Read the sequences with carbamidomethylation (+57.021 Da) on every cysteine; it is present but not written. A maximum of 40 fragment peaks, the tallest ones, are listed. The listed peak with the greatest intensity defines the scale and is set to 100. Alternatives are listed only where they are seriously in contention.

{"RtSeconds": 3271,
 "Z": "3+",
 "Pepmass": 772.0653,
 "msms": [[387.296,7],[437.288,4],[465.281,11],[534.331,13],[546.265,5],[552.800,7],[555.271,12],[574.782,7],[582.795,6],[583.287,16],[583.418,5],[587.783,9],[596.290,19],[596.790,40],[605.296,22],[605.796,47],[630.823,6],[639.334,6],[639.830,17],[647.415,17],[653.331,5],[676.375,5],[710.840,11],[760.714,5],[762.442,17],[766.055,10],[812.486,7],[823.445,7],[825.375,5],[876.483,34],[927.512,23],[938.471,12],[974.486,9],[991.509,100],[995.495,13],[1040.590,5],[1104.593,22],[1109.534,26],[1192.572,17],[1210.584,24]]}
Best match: NYAGVFTDAGLTLKTSQGLETQ, probability 60% or other, probability 40%
Precursor neutral mass: 2313.174 Da
Assignments:
552.800: y10^2
766.055: precursor-H2O^3
974.486: y9-NH3
991.509: y9
1104.593: y10
1109.534: b11
1192.572: b12-H2O
1210.584: b12

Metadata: In terms of species, the sample is from Arabidopsis thaliana. The proteins had been digested by trypsin. These spectra were measured on maXis.